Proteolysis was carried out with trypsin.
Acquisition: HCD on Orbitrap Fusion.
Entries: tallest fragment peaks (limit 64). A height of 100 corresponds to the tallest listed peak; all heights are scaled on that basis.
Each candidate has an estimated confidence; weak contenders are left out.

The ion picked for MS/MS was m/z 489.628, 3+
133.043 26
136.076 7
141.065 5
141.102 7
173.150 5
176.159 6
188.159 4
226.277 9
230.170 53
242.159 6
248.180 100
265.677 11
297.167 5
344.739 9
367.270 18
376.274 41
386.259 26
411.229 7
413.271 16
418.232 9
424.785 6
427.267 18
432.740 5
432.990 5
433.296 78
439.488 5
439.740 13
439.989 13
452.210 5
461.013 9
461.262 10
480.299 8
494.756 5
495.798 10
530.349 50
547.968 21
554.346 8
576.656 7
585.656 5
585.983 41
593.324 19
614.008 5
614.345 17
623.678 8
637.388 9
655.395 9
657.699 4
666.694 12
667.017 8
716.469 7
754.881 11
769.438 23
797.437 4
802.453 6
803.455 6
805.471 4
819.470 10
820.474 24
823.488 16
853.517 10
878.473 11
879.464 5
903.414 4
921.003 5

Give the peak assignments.
y1 = 376.274; y2 = 433.296; y3 = 530.349; y3^2 = 265.677; b2 = 386.259; b4 = 554.346; b5 = 655.395; b6 = 769.438; b5-H2O = 637.388; tag ion = 230.170

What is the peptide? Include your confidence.
(+229.16)-GVPATNPAPGK(+229.16)
Est. probability: 0.99